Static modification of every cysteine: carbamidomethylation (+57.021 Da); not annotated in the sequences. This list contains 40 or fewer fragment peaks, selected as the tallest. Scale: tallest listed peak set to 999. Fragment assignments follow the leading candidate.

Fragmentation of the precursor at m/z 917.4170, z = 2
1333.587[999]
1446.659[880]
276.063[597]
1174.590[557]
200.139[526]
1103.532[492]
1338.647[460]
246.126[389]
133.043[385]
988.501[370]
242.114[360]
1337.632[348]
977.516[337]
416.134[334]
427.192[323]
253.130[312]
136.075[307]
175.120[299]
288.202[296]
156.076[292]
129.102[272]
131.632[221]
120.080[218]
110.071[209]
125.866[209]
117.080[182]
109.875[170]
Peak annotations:
175.120: y1
288.202: y2
988.501: y8
1103.532: y9
1333.587: y11
1446.659: y12
200.139: a2
133.043: C(cam) immonium
Best match: NLCLDDDDDEEVLLR [probable]
Mods: only the fixed ones; Elemental formula: C74H120N20O32S; Error: +5.2 ppm; Share of listed intensity explained: 41%; Species: Toxoplasma gondii; Measured neutral mass: 1832.819 Da; Order not shown by the fragments: N1-C3, D8-L13

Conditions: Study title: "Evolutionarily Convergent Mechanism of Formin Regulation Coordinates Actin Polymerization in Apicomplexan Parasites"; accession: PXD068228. The analysed material came from Toxoplasma gondii ME49. Sample details: strain: ME49; extract: in-gel tryptic digest. enzyme=trypsin. Run on Orbitrap Eclipse.